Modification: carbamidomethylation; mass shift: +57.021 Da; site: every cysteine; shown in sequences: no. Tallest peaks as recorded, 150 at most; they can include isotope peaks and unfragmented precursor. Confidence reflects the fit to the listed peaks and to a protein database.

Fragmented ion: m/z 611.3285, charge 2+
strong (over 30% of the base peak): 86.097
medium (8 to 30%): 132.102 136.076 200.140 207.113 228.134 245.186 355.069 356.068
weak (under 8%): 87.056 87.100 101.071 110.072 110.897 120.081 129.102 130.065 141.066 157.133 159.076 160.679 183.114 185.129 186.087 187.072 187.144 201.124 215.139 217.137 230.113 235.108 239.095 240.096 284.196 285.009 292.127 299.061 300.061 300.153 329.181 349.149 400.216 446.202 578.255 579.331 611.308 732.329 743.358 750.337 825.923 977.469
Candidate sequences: {"AYGQSAATLNLL": "almost certain, 99%"}
Molecular formula: C54H88N14O18
Monoisotopic mass: 1220.6401 Da
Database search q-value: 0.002
Stretches of unproven order: A1-Y2, Q4-A6, A7-T8, L9-N10
What each peak is:
- y1 +L, 132.102
- y2 +L, 245.186
- b2 +AY, 235.108
- b3 +G, 292.127
- b6 +QSA, 578.255
- b8 +AT, 750.337
- b10 +LN, 977.469
- b8-H2O, 732.329
- a2, 207.113
- internal-SA-H2O, 141.066
- internal-SA, 159.076
- internal-GQ, 186.087
- internal-TL-CO, 187.144
- internal-LN-CO, 200.140
- internal-TL, 215.139
- internal-LN, 228.134
- internal-SAA, 230.113
- internal-TLN, 329.181
- internal-YGQ, 349.149
- internal-ATLN, 400.216
- imm L/I, 86.097
- imm N, 87.056
- imm Q, 101.071
- imm Y, 136.076
- imm L/I M+1, 87.100

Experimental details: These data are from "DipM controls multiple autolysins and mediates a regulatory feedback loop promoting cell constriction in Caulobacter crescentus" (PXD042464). Species of origin: Caulobacter vibrioides. Experimental condition: strain: NA1000 derivative; material: cells; extract: anti-FLAG co-immunoprecipitation after formaldehyde crosslinking. Enzyme used for proteolysis: trypsin. The peptide ions were fragmented by HCD; the mass spectrometer was Q Exactive Plus.